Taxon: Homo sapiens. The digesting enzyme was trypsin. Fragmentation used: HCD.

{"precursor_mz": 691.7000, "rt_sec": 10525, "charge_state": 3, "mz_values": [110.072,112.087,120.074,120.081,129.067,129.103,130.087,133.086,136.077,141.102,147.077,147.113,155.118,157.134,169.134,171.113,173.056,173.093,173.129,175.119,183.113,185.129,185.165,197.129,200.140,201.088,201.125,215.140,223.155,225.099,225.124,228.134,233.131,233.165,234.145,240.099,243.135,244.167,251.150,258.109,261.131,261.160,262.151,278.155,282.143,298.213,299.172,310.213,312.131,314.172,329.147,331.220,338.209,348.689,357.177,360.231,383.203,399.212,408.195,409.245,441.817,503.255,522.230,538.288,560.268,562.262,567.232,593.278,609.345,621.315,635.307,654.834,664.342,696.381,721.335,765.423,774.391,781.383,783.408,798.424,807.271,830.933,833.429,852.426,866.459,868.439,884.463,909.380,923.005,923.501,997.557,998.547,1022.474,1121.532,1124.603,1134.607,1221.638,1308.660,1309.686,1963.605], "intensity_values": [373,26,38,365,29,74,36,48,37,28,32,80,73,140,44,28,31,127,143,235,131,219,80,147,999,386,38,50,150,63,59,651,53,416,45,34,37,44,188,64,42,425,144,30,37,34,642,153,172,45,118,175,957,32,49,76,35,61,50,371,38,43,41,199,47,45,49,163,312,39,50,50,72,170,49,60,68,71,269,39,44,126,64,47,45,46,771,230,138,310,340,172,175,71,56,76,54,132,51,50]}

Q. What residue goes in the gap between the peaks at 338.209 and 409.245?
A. A residue mass of 71.037, that of alanine (A), matches the observed gap of 71.036.

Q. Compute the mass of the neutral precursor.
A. 2072.078 Da [(m/z − 1.00728) × 3].

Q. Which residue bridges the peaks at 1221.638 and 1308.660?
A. Taking the difference yields 87.022, in agreement with serine (S), residue mass 87.032.

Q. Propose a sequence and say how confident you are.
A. [-17.0265]-QLLAEQVSSHITSSPLHSR - firm, 99%

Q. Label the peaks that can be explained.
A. 110.072 is imm H | 112.087 is imm R-NH3 | 175.119 is y1 | 197.129 is a2 | 225.124 is b2 | 262.151 is y2 | 298.213 is internal LLA | 310.213 is a3 | 312.131 is internal SSH | 314.172 is internal LAE | 329.147 is internal AEQ | 338.209 is b3 | 348.689 is y6²⁺ | 357.177 is internal EQV | 383.203 is y7-H2O²⁺ | 399.212 is y3 | 409.245 is b4 | 538.288 is b5 | 609.345 is y5 | 654.834 is y12²⁺ | 696.381 is y6 | 765.423 is b7 | 781.383 is b15²⁺ | 783.408 is y7 | 866.459 is y8-H2O | 868.439 is y16²⁺ | 884.463 is y8 | 997.557 is y9 | 1134.607 is y10 | 1221.638 is y11 | 1308.660 is y12

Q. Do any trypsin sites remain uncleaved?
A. None present.

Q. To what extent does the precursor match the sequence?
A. Calculation gives m/z 691.6956, hence an error of +6.3 ppm.

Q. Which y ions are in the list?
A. y1, y2, y3, y5, y6, y7, y8, y9, y10, y11, y12 and y16.